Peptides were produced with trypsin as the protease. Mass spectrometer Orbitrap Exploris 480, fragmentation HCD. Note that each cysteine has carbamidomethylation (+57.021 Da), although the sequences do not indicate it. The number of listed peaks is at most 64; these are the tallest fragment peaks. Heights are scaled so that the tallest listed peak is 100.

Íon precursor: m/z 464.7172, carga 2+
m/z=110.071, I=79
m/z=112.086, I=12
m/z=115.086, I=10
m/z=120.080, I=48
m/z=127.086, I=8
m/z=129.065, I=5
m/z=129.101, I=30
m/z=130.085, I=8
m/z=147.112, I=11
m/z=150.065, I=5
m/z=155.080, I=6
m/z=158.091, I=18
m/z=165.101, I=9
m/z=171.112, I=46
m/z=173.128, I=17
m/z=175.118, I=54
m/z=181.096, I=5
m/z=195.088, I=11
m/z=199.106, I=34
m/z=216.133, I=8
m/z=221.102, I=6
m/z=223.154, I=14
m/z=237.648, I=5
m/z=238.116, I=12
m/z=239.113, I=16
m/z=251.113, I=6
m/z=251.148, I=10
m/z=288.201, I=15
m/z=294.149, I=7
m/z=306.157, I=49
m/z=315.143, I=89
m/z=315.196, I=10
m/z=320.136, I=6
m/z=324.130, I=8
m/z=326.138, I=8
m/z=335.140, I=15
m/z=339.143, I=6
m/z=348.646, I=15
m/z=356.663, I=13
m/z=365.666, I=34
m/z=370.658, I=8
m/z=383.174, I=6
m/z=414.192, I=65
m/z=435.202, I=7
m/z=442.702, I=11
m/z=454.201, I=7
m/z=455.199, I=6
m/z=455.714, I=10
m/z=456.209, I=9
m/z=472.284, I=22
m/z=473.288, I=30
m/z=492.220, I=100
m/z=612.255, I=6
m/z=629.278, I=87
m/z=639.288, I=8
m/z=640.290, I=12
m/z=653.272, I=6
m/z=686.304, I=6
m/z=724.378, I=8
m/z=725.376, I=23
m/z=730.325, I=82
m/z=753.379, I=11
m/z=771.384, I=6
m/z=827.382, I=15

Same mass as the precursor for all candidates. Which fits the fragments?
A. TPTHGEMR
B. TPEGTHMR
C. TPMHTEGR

A, sequence TPTHGEMR. The number of matched b and y ions is 11 for A, 7 for B and 6 for C.

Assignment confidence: 99%
Matched peaks:
y1: 175.12
y2: 306.16
y3: 435.20
y4: 492.22
y5: 629.28
y5++: 315.14
y6: 730.33
y6++: 365.67
y7: 827.38
y7++: 414.19
b2: 199.11
y1-NH3: 158.09
y5-NH3: 612.26
y6-H2O++: 356.66
b2-H2O: 181.10
a2: 171.11
precursor-H2O++: 455.71
int HG: 195.09
int TH-H2O: 221.10
int TH: 239.11
int HGE: 324.13
imm. H: 110.07
imm. R-NH3: 112.09